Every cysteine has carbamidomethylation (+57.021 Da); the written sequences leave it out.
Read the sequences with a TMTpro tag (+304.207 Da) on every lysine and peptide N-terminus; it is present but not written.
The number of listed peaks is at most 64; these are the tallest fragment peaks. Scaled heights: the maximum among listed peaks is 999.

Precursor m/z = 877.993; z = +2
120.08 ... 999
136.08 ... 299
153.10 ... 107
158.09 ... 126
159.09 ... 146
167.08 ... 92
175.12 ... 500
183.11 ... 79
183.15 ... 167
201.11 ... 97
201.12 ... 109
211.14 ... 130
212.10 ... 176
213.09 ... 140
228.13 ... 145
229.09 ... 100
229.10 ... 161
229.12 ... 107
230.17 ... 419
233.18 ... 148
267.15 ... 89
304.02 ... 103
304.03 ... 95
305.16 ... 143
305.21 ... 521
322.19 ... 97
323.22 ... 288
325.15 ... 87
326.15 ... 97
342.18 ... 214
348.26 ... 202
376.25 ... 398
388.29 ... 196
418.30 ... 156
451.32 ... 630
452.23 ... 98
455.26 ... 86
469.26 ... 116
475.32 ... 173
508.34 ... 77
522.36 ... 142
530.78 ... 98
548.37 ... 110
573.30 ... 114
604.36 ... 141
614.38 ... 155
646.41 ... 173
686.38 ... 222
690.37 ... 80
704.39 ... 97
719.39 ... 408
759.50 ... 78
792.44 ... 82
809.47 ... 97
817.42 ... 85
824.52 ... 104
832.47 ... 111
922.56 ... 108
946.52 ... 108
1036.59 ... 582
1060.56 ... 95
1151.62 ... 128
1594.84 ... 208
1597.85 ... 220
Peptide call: AVEDLNNLIFFR
Assignment confidence: almost certain
Alternative assignments: none in contention
Chemical formula: C75[13C]7H128N18[15N]2O22; Calculated monoisotopic mass: 1753.9688 Da; Bond coverage: 10 of 11; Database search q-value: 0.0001; Neutral mass: 1753.971 Da
Peak assignments:
- imm F, 120.08
- y1-NH3, 158.09
- y1, 175.12
- y2-NH3, 305.16
- tag ion, 305.21
- y2, 322.19
- int LNN, 342.18
- a1, 348.26
- b1, 376.25
- y3-NH3, 452.23
- int LNNL, 455.26
- y3, 469.26
- b2, 475.32
- b3, 604.36
- y11++, 690.37
- b4, 719.39
- y6-NH3, 792.44
- y6, 809.47
- b5, 832.47
- b6, 946.52
- y8, 1036.59
- b7, 1060.56
- y9, 1151.62

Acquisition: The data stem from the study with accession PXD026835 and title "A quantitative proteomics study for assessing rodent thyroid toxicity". The sample originates from Rattus norvegicus. Proteins were subjected to digestion with trypsin. The instrument was Q Exactive HF, and the fragmentation method was HCD.